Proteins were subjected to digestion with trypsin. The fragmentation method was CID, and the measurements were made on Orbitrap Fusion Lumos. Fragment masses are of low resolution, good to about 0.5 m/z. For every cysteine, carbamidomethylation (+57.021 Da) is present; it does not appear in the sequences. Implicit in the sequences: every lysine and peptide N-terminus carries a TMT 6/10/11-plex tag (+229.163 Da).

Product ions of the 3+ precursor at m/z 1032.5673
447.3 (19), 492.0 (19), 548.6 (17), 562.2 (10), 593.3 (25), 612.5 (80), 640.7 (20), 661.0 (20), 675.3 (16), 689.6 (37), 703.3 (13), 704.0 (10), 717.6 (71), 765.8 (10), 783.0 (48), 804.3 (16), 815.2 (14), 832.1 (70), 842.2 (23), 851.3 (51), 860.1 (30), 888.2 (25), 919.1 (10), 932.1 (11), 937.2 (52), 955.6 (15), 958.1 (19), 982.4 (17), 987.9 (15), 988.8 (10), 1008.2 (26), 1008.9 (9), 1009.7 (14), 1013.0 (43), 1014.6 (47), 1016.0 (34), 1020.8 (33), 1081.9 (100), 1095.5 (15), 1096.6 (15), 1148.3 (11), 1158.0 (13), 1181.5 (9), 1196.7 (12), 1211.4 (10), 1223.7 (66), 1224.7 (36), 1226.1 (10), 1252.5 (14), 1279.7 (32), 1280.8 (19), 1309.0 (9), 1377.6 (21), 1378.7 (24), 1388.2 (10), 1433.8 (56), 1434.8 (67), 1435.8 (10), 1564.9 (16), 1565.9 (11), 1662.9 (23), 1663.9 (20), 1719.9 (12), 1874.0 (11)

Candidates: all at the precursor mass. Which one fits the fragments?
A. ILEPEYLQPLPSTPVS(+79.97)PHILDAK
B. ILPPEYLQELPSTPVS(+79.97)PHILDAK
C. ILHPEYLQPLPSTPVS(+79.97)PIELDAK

C
Matches among the b and y ions: 5 for A, 7 for B and 31 for C.

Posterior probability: 99%
Labelled peaks: 447.3 is y2, 562.2 is y3, 675.3 is y4, 804.3 is y5, 1014.6 is y7, 1181.5 is y8, 689.6 is y10^2, 1662.9 is y13, 832.1 is y13^2, 937.2 is y15^2, 1252.5 is y20^2, 593.3 is b3, 492.0 is b6^2, 1095.5 is b7, 548.6 is b7^2, 1223.7 is b8, 612.5 is b8^2, 661.0 is b9^2, 1433.8 is b10, 717.6 is b10^2, 765.8 is b11^2, 860.1 is b13^2, 958.1 is b15^2, 1211.4 is b19^2, 1279.7 is y10-98, 1564.9 is y13-98, 640.7 is y9^2 or y10-98^2, 783.0 is y13-98^2 or y12^2, 888.2 is y15-98^2 or y14^2, 1377.6 is y10 or y22^2, 1224.7 is b8 13C, 1280.8 is y10-98 13C, 1565.9 is y13-98 13C, 1663.9 is y13 13C